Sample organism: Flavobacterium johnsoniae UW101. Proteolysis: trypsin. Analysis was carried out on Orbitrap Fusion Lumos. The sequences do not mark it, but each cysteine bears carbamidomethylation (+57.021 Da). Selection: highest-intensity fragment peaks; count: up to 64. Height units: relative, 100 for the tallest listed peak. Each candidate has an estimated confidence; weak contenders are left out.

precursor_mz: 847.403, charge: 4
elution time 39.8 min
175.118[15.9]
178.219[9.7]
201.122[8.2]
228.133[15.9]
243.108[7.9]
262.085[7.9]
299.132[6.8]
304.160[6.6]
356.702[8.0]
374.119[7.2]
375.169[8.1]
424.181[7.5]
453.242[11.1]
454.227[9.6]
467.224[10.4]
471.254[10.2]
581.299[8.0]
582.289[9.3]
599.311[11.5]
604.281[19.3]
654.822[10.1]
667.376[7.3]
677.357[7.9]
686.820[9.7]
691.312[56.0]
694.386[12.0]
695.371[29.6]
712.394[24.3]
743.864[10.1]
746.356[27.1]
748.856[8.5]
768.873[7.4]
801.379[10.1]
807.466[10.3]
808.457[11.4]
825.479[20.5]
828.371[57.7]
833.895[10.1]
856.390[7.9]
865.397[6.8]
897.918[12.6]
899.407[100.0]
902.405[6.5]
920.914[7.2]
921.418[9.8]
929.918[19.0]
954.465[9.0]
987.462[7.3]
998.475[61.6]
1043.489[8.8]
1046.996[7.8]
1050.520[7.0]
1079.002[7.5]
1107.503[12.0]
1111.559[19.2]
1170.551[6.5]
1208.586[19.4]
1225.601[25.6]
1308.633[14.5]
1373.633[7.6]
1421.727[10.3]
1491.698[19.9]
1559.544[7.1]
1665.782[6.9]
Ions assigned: 175.12 (y1) | 304.16 (y2) | 467.22 (y3) | 604.28 (y4) | 691.31 (y5) | 828.37 (y6) | 899.41 (y7) | 998.48 (y8) | 1111.56 (y9) | 1225.60 (y10) | 686.82 (y11²⁺) | 865.40 (y14²⁺) | 929.92 (y15²⁺) | 1043.49 (y17²⁺) | 1079.00 (y18²⁺) | 1107.50 (y19²⁺) | 471.25 (b4) | 599.31 (b5) | 712.39 (b6) | 356.70 (b6²⁺) | 825.48 (b7) | 1308.63 (y11-CH4SO) | 654.82 (y11-CH4SO²⁺) | 1421.73 (y12-CH4SO) | 1665.78 (y14-CH4SO) | 856.39 (y14-H2O²⁺) | 897.92 (y15-CH4SO²⁺) | 920.91 (y15-H2O²⁺) | 1047.00 (y18-CH4SO²⁺) | 453.24 (b4-H2O) | 454.23 (b4-NH3) | 581.30 (b5-H2O) | 582.29 (b5-NH3) | 694.39 (b6-H2O) | 695.37 (b6-NH3) | 807.47 (b7-H2O) | 808.46 (b7-NH3) | 201.12 (internal-IS) | 228.13 (internal-VQ) | 243.11 (internal-GAN) | 262.09 (internal-CT) | 374.12 (internal-EED) | 375.17 (internal-IM(ox)N) | 921.42 (y15-H2O²⁺ isotope)
Call: QDKVQIISCTGANLEEDIM(ox)NLVAHSHYER [0.99]
Molecular formula: C142H228N42O50S2
Monoisotopic mass: 3385.6031 Da
Share of listed intensity explained: 79%
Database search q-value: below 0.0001
Measured neutral mass: 3385.583 Da
Residues whose order the peaks leave open: Q1-V4, S8-T10, N13-L14, E16-I18